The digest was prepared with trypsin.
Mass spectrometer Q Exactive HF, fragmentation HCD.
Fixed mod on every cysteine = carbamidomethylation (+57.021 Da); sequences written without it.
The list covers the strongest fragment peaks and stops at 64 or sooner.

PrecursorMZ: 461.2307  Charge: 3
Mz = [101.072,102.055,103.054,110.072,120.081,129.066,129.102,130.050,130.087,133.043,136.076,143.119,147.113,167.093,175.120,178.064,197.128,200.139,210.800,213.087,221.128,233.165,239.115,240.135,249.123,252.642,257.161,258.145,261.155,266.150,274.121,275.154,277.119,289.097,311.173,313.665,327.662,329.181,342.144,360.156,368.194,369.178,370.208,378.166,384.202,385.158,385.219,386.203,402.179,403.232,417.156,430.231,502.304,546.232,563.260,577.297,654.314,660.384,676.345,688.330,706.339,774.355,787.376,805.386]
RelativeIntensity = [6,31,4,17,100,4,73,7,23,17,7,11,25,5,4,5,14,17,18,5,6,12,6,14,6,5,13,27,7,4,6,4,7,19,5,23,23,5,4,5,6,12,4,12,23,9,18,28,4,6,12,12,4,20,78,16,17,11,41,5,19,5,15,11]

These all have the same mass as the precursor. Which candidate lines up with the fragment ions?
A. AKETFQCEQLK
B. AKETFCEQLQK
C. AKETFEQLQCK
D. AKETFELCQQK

Option D. Match counts for b and y ions: 6 for A, 6 for B, 8 for C and 10 for D.

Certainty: confident
Peaks accounted for: 101.07 = immonium Q, 102.06 = immonium E, 120.08 = immonium F, 129.10 = y_1-H2O, 130.09 = y_1-NH3, 133.04 = immonium C(cam), 147.11 = y_1, 200.14 = b_2, 221.13 = int(TF-CO), 249.12 = int(TF), 257.16 = y_2-H2O, 258.15 = y_2-NH3, 274.12 = int(LC), 277.12 = int(FE), 289.10 = int(CQ), 311.17 = b_3-H2O, 329.18 = b_3, 360.16 = int(ETF-H2O), 378.17 = int(ETF), 385.22 = y_3-H2O, 386.20 = y_3-NH3, 402.18 = int(LCQ), 403.23 = y_3, 417.16 = int(CQQ), 430.23 = b_4, 546.23 = y_4-NH3, 563.26 = y_4, 577.30 = b_5, 676.35 = y_5, 688.33 = b_6-H2O, 706.34 = b_6, 787.38 = y_6-H2O, 805.39 = y_6